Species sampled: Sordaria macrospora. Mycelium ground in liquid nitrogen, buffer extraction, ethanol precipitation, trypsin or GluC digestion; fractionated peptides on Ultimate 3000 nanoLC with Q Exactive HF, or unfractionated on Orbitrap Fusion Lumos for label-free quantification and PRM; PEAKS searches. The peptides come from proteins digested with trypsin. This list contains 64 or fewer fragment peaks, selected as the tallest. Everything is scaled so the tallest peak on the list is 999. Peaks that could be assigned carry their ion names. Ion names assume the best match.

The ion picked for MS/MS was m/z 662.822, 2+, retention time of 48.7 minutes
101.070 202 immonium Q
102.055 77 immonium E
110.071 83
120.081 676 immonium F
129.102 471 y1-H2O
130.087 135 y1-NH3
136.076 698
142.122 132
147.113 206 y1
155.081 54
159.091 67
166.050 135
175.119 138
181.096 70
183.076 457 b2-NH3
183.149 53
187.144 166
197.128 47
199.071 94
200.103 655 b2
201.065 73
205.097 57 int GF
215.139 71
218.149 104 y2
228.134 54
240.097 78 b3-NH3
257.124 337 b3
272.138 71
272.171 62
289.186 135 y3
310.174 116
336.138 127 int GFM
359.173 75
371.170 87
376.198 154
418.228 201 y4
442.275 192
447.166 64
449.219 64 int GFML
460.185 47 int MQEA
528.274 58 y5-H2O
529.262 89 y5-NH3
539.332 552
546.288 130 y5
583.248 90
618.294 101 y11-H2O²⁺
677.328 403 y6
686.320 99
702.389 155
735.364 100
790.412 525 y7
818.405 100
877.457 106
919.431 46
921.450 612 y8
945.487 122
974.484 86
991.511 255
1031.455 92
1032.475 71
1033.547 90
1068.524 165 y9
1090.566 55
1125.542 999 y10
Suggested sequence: AQGFMLMQEAAK - 99%
Mods: none | Calculated mass: 1323.6315 Da | Intensity explained: 60% | Precursor neutral mass: 1323.629 Da